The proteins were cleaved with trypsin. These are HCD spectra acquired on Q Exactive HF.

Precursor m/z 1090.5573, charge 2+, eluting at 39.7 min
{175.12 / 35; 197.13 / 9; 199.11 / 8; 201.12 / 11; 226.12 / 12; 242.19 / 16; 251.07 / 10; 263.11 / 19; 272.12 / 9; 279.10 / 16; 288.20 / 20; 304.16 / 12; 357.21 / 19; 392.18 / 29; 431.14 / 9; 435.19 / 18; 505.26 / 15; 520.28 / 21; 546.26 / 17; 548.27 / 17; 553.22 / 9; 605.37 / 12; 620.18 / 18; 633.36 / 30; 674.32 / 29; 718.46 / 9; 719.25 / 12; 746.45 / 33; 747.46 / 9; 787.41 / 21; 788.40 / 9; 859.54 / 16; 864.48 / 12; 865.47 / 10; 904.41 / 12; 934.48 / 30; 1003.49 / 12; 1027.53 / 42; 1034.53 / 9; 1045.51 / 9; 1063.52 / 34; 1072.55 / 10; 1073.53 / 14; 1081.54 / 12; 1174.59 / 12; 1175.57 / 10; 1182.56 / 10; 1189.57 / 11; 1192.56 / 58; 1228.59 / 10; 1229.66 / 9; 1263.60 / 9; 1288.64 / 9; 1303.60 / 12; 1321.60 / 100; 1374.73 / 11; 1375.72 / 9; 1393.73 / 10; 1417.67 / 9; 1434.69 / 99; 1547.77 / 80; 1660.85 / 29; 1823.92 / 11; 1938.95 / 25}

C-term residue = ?
Arginine, written R.

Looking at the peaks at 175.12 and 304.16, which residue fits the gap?
The difference is 129.04, which corresponds to glutamate (E), residue mass 129.04.

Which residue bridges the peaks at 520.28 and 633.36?
Subtraction gives 113.08, which matches the residue mass of leucine or isoleucine (L/I) (113.08).

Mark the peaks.
y1 175.12, b2 242.19, int(DY) 279.10, y2 304.16, b3 357.21, int(DYL) 392.18, int(DYLL) 505.26, b4 520.28, y4 546.26, a5 605.37, b5 633.36, y5 674.32, b6 746.45, y6 787.41, b7 859.54, y7 934.48, y8-18 1045.51, y8 1063.52, y9 1192.56, y10-18 1303.60, y10 1321.60, b11-18 1375.72, b11 1393.73, y11-17 1417.67, y11 1434.69, y12 1547.77, y13 1660.85, y14 1823.92, y15 1938.95

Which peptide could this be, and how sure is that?
IKDYLLLEEEFIQNQER
Conf.: fairly confident, 90%
Also possible: none